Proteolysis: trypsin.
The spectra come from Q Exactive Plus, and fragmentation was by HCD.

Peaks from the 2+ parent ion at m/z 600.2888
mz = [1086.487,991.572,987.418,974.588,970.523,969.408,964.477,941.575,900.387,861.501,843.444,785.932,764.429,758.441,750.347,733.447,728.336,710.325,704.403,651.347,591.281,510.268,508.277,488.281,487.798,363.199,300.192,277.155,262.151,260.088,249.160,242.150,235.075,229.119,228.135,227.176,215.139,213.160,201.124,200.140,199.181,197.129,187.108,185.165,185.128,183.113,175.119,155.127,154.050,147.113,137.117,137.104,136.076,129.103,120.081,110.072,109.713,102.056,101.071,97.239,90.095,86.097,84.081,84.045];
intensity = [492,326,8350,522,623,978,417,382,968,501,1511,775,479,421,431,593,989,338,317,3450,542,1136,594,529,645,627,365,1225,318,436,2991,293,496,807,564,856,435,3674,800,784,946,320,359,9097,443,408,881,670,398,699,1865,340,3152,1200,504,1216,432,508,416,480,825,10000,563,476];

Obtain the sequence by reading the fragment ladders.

The 2+ precursor ion, m/z 600.2888, has neutral mass 1198.563 Da.

y ions read from the C-terminal end; the starting point is water plus a proton (19.018):
y1 175.119: +156.101 = R
y2 262.151: +87.032 = S
y3 363.199: +101.048 = T
y4 510.268: +147.069 = F
y(n) 728.336: +218.068 = maybe A + M(+15.99), or M + S; order not shown
y(n) 900.387: +172.051 = maybe D + G; order not shown
y(n) 987.418: +87.031 = S
y(n) 1086.487: +99.069 = V
Remainder from the last y ion to MH+: 113.08 = L/I

b series, N-terminal residue first, counted from a proton (1.007):
b2 213.160: +212.153 = maybe L/I + V; order not shown
b3 300.192: +87.032 = S

These steps get as far as LVS[172.051][218.068]FTSR, leaving the gaps open. Leu and Ile weigh the same, so both are written L.

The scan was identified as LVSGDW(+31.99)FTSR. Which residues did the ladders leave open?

Gap 172.051 -> GD (172.048)
Gap 218.068 -> W(+31.99) (218.069)
The peptide's calculated mass is 1198.562 Da.

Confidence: 90%
Identified fragments:
175.119,y1
262.151,y2
363.199,y3
510.268,y4
728.336,y5
900.387,y7
987.418,y8
1086.487,y9
213.160,b2
300.192,b3
710.325,y5-H2O
969.408,y8-H2O
185.165,a2
591.281,prec-H2O 2+
187.108,VS internal
260.088,SGD internal
86.097,L/I immonium
120.081,F immonium